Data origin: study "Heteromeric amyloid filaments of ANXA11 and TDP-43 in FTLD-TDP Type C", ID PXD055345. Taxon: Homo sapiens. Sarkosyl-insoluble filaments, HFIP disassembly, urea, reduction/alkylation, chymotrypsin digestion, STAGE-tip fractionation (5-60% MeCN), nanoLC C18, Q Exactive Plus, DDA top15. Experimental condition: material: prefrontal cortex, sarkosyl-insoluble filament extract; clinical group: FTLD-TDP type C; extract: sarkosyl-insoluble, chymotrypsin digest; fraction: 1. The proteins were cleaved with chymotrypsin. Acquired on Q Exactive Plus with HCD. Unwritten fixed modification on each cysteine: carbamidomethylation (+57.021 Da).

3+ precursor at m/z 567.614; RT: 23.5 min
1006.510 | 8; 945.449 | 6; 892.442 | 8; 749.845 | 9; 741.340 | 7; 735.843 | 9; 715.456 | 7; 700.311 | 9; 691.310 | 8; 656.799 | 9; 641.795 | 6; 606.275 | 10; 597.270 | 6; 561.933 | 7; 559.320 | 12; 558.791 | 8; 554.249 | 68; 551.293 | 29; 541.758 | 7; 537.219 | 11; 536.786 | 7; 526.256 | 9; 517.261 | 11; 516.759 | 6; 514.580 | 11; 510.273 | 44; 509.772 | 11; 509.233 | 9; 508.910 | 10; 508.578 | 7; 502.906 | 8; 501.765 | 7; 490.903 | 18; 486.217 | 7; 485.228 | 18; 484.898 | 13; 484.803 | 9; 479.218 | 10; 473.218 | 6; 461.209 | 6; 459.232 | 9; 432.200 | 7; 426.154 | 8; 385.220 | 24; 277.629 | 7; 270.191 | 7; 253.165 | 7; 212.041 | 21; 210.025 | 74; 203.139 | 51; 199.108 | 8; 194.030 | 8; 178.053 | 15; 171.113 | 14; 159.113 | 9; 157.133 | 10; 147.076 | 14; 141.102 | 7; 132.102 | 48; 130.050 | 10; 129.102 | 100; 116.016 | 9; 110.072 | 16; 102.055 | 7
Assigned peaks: y1 +L (132.102), y2 +A (203.139), b5 (554.249), b5^2 (277.629), b10^2 (541.758), b11^2 +E (606.275), b12^2 +T (656.799), b13^2 +S (700.311), b14^2 +V (749.845), y10-18^2 (516.759), y10-17^2 (517.261), b5-17 (537.219), b11-18^2 (597.270), b13-18^2 (691.310), b14-17^2 (741.340), a5 (526.256), precursor-17^3 (561.933), CGAH internal (426.154), E immonium (102.055), H immonium (110.072)
Peptide candidates:
- KCGAHPTSDKETSVAL, probability 0.90
Molecular formula: C70H117N21O26S; Intensity explained: 33%; Backbone bonds with an ion: 7 of 15; Species: Homo sapiens; Neutral mass: 1699.820 Da; Stretches of unproven order: K1-H5, P6-K10